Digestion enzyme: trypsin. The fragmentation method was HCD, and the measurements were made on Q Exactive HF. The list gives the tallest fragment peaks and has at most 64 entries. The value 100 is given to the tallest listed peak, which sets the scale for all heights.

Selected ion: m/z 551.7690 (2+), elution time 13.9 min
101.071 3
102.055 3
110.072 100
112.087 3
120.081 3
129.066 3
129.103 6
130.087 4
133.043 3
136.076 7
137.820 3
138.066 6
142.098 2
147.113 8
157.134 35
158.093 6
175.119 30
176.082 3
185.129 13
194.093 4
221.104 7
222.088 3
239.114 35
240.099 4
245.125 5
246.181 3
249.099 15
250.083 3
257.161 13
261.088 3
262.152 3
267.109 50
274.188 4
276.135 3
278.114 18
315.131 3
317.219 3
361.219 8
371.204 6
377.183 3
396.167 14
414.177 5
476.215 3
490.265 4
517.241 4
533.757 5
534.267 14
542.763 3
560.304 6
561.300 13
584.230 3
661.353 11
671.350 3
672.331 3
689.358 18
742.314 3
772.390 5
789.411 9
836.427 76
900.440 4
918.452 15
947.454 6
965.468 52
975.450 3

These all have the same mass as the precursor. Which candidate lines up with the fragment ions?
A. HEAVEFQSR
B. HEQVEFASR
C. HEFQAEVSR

Answer: C (HEFQAEVSR).

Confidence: high
Peaks accounted for: 175.119 y1; 262.152 y2; 361.219 y3; 490.265 y4; 561.300 y5; 689.358 y6; 836.427 y7; 965.468 y8; 267.109 b2; 414.177 b3; 742.314 b6; 158.093 y1-NH3; 245.125 y2-NH3; 671.350 y6-H2O; 672.331 y6-NH3; 947.454 y8-H2O; 249.099 b2-H2O; 396.167 b3-H2O; 239.114 a2; 542.763 precursor-H2O(2+); 276.135 FQ internal; 476.215 EFQA internal; 101.071 imm(Q); 102.055 imm(E); 110.072 imm(H); 112.087 imm(R-NH3); 120.081 imm(F)